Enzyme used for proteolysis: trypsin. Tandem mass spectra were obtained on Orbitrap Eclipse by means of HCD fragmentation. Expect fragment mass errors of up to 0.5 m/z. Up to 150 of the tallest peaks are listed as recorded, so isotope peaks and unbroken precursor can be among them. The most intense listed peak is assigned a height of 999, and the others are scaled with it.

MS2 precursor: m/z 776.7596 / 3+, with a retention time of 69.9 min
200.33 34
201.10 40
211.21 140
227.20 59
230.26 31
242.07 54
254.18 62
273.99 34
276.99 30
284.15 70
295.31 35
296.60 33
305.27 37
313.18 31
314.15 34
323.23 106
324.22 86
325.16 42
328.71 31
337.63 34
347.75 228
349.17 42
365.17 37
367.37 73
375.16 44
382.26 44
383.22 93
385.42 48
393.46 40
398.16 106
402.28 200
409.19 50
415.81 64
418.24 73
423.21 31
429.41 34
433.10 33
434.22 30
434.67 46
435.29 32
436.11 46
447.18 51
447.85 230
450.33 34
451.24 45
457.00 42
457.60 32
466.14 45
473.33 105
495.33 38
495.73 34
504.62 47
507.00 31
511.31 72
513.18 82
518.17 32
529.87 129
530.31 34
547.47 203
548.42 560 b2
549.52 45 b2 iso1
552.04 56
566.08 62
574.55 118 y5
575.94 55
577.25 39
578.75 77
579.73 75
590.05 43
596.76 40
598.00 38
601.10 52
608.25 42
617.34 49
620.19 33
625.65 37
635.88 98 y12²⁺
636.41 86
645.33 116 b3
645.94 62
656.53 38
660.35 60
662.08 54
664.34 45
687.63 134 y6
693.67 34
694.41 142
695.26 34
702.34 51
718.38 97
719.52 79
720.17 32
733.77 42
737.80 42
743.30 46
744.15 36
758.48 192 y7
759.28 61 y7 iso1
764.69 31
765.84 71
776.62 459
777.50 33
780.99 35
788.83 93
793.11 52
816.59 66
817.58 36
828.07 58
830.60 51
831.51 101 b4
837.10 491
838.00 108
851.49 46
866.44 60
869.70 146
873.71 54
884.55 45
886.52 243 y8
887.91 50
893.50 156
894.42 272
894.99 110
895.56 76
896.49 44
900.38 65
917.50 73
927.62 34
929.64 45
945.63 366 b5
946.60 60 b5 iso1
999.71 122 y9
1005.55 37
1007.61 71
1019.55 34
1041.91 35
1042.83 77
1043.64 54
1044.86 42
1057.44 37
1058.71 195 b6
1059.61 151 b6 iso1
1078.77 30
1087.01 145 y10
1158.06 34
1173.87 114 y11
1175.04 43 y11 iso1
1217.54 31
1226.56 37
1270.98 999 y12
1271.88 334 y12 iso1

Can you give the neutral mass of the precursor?
Computed: 2327.257 Da. Method: (m/z − 1.00728) × 3.

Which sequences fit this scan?
[TMTpro]-QDPWNLPSSIQALAQSIR
Probability: 99%

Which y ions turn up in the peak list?
y5, y6, y7, y8, y9, y10, y11 and y12.

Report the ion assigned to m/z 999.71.
The identity of the m/z 999.71 peak is y9: the last 9 residues (IQALAQSIR), charge 1+.

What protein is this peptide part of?
Phosphatidylinositol 3,4,5-trisphosphate-dependent Rac exchanger 2 protein (Prex2, Q3LAC4), residues 1212 to 1229.